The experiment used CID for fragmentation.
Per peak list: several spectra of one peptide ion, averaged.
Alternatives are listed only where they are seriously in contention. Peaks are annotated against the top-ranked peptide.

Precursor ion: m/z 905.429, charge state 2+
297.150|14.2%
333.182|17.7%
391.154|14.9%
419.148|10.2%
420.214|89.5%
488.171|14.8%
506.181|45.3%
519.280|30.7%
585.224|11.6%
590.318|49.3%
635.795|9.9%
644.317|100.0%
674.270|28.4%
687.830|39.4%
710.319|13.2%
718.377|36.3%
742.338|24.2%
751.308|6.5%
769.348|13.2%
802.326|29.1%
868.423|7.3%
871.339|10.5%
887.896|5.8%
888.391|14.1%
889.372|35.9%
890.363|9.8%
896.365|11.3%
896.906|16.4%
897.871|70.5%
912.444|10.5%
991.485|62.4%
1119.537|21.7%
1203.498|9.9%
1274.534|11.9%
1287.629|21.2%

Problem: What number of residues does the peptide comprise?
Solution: It contains 17 residues.

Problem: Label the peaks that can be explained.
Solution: 644.317 = y12^2+; 420.214 = y4; 991.485 = y9; 590.318 = y6; 506.181 = b5-17; 687.830 = y13^2+; 718.377 = y7; 889.372 = b9-17; 519.280 = y5; 802.326 = b8-17; 674.270 = b7-17; 1119.537 = y10; 1287.629 = y12; 333.182 = y3; 896.906 = precursor-17^2+; 297.150 = int PAQ; 769.348 = y14^2+; 1274.534 = b12-17; 419.148 = b4-17; 635.795 = y12-17^2+; 1203.498 = b11-17; 890.363 = b9-17 M+1

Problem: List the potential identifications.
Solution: QSGYSPAQSWQAVSASR (99%)